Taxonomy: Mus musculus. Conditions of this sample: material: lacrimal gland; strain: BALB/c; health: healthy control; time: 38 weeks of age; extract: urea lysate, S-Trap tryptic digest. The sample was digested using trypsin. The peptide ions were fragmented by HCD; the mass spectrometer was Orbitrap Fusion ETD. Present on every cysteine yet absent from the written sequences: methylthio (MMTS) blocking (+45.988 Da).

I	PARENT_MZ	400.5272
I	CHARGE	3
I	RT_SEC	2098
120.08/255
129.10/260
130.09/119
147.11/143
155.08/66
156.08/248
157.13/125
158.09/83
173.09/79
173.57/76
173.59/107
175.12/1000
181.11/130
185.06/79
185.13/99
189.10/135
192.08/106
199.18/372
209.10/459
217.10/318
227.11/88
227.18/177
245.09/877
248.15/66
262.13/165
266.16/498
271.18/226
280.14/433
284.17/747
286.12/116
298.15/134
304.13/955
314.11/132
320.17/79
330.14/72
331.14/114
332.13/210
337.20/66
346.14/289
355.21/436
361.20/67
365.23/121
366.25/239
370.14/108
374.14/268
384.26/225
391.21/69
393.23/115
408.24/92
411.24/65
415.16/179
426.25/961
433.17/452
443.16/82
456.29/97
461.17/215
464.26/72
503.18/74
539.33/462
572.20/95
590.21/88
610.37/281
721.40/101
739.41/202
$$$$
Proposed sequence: SN(-17.03)FEEALAAHK, 0.70
Neutral mass: 1198.560 Da
Interpreted peaks:
y1+ 147.11
y2+ 284.17
y3+ 355.21
y4+ 426.25
y5+ 539.33
y6+ 610.37
y7+ 739.41
b2+ 185.06
b3+ 332.13
b4+ 461.17
b5+ 590.21
y1-H2O+ 129.10
y1-NH3+ 130.09
y2-H2O+ 266.16
y3-H2O+ 337.20
y4-H2O+ 408.24
y7-H2O+ 721.40
y7-H2O++ 361.20
b3-H2O+ 314.11
b4-H2O+ 443.16
b5-H2O+ 572.20
a3+ 304.13
a4+ 433.17
int AAH 280.14
int N(-17.03)FE 374.14
int LAAH 393.23
int N(-17.03)FEE 503.18
Imm-F 120.08